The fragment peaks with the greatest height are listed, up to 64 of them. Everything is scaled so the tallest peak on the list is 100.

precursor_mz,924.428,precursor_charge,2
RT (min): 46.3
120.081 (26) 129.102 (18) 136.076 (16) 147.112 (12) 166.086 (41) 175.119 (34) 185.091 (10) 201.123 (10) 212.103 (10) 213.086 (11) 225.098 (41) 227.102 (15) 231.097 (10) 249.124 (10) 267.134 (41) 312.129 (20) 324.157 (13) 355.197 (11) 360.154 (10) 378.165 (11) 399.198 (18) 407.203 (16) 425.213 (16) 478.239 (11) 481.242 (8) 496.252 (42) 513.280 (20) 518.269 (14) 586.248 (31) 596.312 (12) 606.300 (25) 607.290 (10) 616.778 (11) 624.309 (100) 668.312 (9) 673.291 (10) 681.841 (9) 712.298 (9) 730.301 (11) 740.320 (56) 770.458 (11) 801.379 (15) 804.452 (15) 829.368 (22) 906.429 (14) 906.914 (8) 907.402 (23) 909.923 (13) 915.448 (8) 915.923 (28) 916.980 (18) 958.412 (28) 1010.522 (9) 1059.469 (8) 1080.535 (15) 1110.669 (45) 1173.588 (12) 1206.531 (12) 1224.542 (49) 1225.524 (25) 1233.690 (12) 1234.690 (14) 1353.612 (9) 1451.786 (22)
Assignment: SHSLAQPPEFDSGVETF
Probability: 99%
Mods: none | Formula: C82H118N20O29 | Monoisotopic mass: 1846.8374 Da | Explained intensity: 46% | Cleavages seen: 8 of 16 | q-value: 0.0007 | Source protein: Tight junction protein 1 (TJP1, Q07157) | Peptide ends: one end was not made by the enzyme
Ions assigned: {"120.081": "F immonium", "166.086": "y1+", "201.123": "int(SL)", "213.086": "int(ET-H2O)", "225.098": "b2+", "227.102": "int(PE)", "231.097": "int(ET)", "249.124": "y2-H2O+", "267.134": "y2+", "312.129": "b3+", "324.157": "int(PPE)", "378.165": "y3-H2O+", "407.203": "b4-H2O+", "425.213": "b4+", "478.239": "b5-H2O+", "496.252": "b5+", "586.248": "int(PPEFD)", "596.312": "a6+", "606.300": "b6-H2O+", "624.309": "b6+", "1206.531": "y11-H2O+", "1224.542": "y11+", "1353.612": "b13+"}

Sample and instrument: The sample was prepared from Homo sapiens. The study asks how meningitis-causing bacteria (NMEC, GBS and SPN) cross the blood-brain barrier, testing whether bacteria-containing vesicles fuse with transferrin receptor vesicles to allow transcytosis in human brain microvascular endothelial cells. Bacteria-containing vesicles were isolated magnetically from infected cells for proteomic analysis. Bacteria cross-linked to magnetic beads infected HBMECs (4 h); cells lysed by needle, bacteria-containing vesicles isolated magnetically, boiled in SDS buffer, SDS-PAGE; LC-MS/MS on Q Exactive HF, Proteome Discoverer. Sample details: strain: HBMEC (human brain microvascular endothelial cells). Enzymatic digestion was performed using trypsin. Data were collected with HCD fragmentation on Q Exactive HF.